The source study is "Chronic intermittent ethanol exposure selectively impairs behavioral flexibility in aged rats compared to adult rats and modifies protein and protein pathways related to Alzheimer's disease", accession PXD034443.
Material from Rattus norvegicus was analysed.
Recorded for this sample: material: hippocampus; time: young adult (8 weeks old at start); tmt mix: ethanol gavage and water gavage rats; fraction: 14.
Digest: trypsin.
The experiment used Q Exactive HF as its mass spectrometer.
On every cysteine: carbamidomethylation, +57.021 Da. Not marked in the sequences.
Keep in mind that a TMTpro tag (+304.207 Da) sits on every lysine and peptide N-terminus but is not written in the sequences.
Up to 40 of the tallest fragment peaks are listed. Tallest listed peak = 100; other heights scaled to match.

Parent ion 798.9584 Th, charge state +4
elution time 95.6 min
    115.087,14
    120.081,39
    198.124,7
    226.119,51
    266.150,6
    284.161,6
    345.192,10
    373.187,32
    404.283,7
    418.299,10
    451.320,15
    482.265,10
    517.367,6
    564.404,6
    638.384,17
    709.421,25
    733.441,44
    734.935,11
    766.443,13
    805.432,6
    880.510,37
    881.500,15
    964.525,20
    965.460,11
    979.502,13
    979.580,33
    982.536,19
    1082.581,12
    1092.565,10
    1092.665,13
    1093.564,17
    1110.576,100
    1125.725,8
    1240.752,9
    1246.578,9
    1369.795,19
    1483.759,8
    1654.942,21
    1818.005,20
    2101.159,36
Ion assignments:
- y1 +K, 451.320
- y4 +QNK, 1125.725
- y5 +D, 1240.752
- y6 +E, 1369.795
- y7(2+) +V, 734.935
- y8 +W, 1654.942
- y9 +Y, 1818.005
- y12 +PSV, 2101.159
- b1 +V, 404.283
- b2 +I, 517.367
- b4 +SE, 733.441
- b5 +F, 880.510
- b6 +V, 979.580
- b7 +I, 1092.665
- int(PSV-18), 266.150
- int(PSV), 284.161
- immonium F, 120.081
Best match: VISEFVIPSVYWVEDQNKK
Confidence: 0.99
Mods: only the fixed ones
Chemical formula: C131[13C]21H237N27[15N]6O40
Theoretical neutral mass: 3191.8052 Da
Precursor mass error: -0.2 ppm
Intensity explained: 43%
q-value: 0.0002
Protein: E3 ubiquitin-protein ligase makorin-2 (Mkrn2, Q5XI23)
Protein positions: 294-312
Residues the ladder does not order: S3-E4, P8-V10, Q16-K18